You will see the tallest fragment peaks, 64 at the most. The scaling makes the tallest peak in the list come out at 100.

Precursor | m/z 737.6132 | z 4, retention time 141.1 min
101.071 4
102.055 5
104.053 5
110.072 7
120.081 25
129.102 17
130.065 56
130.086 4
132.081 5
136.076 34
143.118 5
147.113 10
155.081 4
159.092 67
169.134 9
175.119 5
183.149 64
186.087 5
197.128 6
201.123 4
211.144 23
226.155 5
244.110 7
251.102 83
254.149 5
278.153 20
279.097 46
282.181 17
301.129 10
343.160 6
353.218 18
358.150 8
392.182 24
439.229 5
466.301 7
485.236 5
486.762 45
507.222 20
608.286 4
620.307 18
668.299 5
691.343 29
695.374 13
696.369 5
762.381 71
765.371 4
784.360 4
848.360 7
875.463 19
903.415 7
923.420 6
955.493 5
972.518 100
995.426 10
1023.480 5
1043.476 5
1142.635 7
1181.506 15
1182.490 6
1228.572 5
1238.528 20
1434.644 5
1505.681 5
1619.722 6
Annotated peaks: 972.518 [y9], 251.102 [a2], 762.381 [y7], 159.092 [imm. W], 183.149 [int LP-CO], 279.097 [b2], 486.762 [y9^2], 136.076 [imm. Y], 691.343 [y6], 120.081 [imm. F], 392.182 [b3], 211.144 [int LP], 1238.528 [b10], 507.222 [y4], 278.153 [y2], 875.463 [y8], 353.218 [int PIAA], 620.307 [y5], 282.181 [int PIA], 129.102 [y1-H2O], 1181.506 [b9], 301.129 [int NW], 147.113 [y1], 995.426 [b8], 169.134 [int PV-CO], 358.150 [int NWG], 110.072 [imm. H], 903.415 [b15^2], 244.110 [int WG], 466.301 [int PIAAI], 848.360 [b7], 1619.722 [b14], 197.128 [int PV], 343.160 [int IND], 1434.644 [b12], 186.087 [int AN], 1505.681 [b13], 104.053 [imm. M], 254.149 [int GPV], 955.493 [y9-NH3], 668.299 [b11^2], 155.081 [int GP], 130.086 [y1-NH3]
Candidates, best first:
* DYLMSTHFWGPVANWGLPIAAINDMK (confidence 0.99)
Modified residues: none; Monoisotopic mass: 2946.4197 Da; Intensity explained: 85%; Backbone bonds with an ion: 19 of 25; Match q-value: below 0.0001; Source protein: Mitochondrial pyruvate carrier 1 (Mpc1, P63030); Protein's organism: Mus musculus; Precursor neutral mass: 2946.424 Da; Order not fixed by the main ion series: D1-Y2, M4-H7, G16-L17, N23-D24

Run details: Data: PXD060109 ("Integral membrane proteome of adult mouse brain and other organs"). Species sampled: Mus musculus. The digest was prepared with trypsin.